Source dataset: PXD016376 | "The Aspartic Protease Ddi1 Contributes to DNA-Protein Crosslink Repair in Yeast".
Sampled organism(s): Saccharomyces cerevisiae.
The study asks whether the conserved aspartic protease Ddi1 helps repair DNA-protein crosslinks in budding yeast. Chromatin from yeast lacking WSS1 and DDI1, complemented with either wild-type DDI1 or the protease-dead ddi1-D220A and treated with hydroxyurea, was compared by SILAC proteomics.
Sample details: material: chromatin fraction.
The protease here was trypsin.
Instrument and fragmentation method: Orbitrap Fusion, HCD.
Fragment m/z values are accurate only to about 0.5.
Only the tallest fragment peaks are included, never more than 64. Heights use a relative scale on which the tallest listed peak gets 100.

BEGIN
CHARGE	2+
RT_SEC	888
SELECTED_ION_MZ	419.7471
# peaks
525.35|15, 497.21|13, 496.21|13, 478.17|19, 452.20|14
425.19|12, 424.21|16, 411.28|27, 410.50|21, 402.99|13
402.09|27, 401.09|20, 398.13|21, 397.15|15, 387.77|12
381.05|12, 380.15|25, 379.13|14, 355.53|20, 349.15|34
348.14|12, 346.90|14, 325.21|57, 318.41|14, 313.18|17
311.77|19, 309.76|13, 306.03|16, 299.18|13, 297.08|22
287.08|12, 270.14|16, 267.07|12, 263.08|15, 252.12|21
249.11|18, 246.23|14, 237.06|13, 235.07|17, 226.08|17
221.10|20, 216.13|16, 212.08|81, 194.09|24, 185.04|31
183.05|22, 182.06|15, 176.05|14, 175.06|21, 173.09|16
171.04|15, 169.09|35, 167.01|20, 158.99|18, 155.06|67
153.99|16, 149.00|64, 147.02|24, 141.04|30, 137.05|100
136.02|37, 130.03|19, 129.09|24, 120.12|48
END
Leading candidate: QANTVLGK[Label:13C(6)15N(2)] [near certain]
Theoretical neutral mass: 837.4800 Da
Precursor error: -0.4 ppm
Bond coverage: 5 of 7
From protein: Deadenylation-dependent mRNA-decapping factor PAT1 (PAT1, P25644)
Neutral mass: 837.480 Da
Stretches of unproven order: Q1-N3
Interpreted peaks: [(137.05, "y1-H2O"), (155.06, "y1"), (182.06, "b2-H2O"), (183.05, "b2-NH3"), (212.08, "y2"), (297.08, "b3-NH3"), (325.21, "y3"), (397.15, "b4-H2O"), (424.21, "y4"), (496.21, "b5-H2O"), (525.35, "y5")]